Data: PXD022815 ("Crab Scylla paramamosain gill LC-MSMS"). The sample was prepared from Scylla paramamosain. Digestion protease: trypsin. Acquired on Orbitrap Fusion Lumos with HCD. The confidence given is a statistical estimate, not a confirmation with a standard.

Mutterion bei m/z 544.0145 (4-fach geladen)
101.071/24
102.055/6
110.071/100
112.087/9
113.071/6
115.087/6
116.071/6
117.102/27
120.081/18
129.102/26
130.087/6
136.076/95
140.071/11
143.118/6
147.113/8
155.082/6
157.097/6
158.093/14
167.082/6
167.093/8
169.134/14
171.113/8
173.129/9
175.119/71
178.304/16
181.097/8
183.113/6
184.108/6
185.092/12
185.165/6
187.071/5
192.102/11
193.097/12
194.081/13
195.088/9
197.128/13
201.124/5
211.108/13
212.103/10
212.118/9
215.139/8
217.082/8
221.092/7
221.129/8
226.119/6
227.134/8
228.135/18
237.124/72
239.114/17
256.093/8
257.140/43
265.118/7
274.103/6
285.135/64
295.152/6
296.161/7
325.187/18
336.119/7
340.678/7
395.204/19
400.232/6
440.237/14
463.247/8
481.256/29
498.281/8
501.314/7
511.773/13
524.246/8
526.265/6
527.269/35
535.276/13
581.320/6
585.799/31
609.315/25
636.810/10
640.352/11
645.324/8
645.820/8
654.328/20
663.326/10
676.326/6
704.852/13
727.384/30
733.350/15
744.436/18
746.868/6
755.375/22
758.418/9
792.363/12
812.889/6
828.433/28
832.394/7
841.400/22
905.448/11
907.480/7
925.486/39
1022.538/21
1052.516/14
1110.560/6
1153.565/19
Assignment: VQTYGDTTHTFIEREGYR
Reliability: 99%
Molecular formula: C95H141N27O32
Theoretical neutral mass: 2172.0236 Da
Precursor error: +2.4 ppm
Intensity explained: 41%
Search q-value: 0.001
Precursor neutral mass: 2172.029 Da
Fragment annotation: 175.119 = y1 | 395.204 = y3 | 524.246 = y4 | 340.678 = y5++ | 535.276 = y8++ | 585.799 = y9++ | 654.328 = y10++ | 704.852 = y11++ | 755.375 = y12++ | 812.889 = y13++ | 841.400 = y14++ | 228.135 = b2 | 158.093 = y1-NH3 | 663.326 = y5-NH3 | 792.363 = y6-NH3 | 905.448 = y7-NH3 | 1052.516 = y8-NH3 | 526.265 = y8-H2O++ | 1153.565 = y9-NH3 | 645.324 = y10-H2O++ | 645.820 = y10-NH3++ | 746.868 = y12-NH3++ | 832.394 = y14-H2O++ | 211.108 = b2-NH3 | 256.093 = internal GDT-H2O | 274.103 = internal GDT | 336.119 = internal YGD | 101.071 = immonium Q | 102.055 = immonium E | 110.071 = immonium H | 112.087 = immonium R-NH3 | 120.081 = immonium F | 136.076 = immonium Y